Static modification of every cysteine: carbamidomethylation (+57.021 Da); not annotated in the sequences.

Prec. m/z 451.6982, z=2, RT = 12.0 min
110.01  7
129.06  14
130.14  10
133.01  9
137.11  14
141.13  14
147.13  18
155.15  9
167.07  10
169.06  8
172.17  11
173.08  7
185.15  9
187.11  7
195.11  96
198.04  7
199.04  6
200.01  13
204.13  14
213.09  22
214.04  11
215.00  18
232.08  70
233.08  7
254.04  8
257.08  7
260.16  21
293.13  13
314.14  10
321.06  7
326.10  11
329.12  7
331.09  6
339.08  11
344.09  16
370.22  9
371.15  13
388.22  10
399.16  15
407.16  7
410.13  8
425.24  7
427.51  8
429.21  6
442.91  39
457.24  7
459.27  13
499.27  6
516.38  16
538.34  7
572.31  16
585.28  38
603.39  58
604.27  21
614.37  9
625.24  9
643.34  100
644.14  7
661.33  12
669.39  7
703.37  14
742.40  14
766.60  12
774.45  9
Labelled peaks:
- y1, 185.15
- y2, 314.14
- y4, 572.31
- y5, 643.34
- y6, 742.40
- b2, 260.16
- b3, 331.09
- y1-H2O, 167.07
- y3-H2O, 425.24
- a1, 133.01
- a2, 232.08
- parent-H2O^2, 442.91
Sequence: CVAEEER[Label:13C(6)15N(4)] (prob. 99%)
Mods: a heavy SILAC label on R7 | Error: -2.3 ppm | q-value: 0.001 | Source protein: Phosphoribosylformylglycinamidine synthase (PFAS, O15067) | Location: 1027-1033 | Observed mass: 901.382 Da | Order taken from the database: none

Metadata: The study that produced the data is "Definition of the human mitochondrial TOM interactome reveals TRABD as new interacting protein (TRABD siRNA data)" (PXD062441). Sample organism: Homo sapiens. Sample conditions: strain: HEK293 Flp-In T-REx; material: whole cell lysate; medium: SILAC DMEM high glucose with 10% dialyzed FBS; time: 72 h after siRNA transfection; silac mix: TRABD siRNA versus non-targeting siRNA. Peptides were generated by digestion with trypsin. The spectra come from Orbitrap Ascend, and fragmentation was by HCD. MS2 resolution: low (0.5 m/z tolerance).